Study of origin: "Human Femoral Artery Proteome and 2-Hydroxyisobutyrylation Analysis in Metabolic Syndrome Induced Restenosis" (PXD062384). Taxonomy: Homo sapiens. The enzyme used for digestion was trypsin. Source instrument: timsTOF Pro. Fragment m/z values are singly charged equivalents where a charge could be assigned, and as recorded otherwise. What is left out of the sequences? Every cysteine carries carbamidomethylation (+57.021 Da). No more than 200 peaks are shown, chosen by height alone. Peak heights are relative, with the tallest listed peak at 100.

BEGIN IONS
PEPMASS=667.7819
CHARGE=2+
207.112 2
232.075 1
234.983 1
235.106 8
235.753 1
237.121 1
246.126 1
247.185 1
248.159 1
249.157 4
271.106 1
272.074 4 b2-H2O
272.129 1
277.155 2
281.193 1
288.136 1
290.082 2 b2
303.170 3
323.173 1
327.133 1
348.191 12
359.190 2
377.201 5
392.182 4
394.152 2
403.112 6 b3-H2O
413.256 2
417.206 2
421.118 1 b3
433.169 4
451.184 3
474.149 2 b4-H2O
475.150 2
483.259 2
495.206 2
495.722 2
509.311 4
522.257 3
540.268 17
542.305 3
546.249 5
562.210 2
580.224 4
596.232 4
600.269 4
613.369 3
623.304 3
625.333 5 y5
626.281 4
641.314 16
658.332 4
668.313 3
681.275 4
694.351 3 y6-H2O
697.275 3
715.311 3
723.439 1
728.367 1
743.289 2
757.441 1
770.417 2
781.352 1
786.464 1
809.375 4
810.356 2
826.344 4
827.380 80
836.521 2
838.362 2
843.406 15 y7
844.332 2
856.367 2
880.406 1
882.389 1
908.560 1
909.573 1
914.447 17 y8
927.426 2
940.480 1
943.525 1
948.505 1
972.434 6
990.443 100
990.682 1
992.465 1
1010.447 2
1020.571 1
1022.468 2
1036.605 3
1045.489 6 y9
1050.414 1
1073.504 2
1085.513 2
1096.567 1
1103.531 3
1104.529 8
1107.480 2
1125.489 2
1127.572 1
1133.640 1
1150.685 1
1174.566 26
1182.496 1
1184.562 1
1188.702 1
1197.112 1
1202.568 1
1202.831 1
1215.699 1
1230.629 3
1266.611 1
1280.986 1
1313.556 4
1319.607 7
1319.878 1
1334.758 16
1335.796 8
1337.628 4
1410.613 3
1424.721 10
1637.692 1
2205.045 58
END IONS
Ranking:
#1 ECMAMSSYSLR: 0.90
Precursor error: +2.1 ppm; Bonds covered: 4 of 10; Taxon: Homo sapiens